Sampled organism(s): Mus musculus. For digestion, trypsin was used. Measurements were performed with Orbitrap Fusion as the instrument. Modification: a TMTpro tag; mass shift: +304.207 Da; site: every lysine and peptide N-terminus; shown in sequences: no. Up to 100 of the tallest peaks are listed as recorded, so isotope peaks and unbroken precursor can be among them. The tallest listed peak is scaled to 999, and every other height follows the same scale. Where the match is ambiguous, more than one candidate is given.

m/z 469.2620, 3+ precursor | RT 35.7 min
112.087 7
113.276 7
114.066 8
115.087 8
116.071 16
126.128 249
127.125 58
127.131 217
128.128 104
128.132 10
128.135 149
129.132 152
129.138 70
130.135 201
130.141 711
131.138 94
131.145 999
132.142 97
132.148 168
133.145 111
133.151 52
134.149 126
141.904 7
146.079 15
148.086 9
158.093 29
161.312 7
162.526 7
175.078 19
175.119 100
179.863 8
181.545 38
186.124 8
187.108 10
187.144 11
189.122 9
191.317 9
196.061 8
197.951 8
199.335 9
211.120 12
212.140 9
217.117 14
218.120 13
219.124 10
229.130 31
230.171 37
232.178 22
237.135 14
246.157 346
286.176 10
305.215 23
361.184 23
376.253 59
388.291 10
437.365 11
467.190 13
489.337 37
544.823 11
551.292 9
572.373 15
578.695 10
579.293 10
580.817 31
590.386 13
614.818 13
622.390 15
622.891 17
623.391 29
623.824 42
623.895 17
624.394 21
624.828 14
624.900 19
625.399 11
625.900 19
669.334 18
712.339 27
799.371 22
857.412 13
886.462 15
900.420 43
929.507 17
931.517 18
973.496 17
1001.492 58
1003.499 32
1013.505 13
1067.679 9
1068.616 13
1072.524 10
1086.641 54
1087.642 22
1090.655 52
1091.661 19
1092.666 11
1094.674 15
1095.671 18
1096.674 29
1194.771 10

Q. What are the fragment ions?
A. 175.12 y1 +R, 246.16 y2 +A, 361.18 y3 +D, 376.25 b1 +A, 489.34 b2 +L, 590.39 b3 +T, 580.82 b8++, 158.09 y1-NH3, 229.13 y2-NH3, 712.34 y6-NH3, 799.37 y7-NH3, 900.42 y8-NH3, 1013.51 y9-NH3, 572.37 b3-H2O, 112.09 imm R-NH3, 305.22 intact tag, 126.13 reporter, 127.13 reporter, 127.13 reporter, 128.13 reporter, 128.13 reporter, 128.14 reporter, 129.13 reporter, 129.14 reporter, 130.14 reporter, 130.14 reporter, 131.14 reporter, 131.15 reporter, 132.14 reporter, 132.15 reporter, 133.15 reporter, 133.15 reporter, 134.15 reporter

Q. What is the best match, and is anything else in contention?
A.
* ALTSPRDDAR, confident, 99%

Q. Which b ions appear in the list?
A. b1, b2, b3 and b8.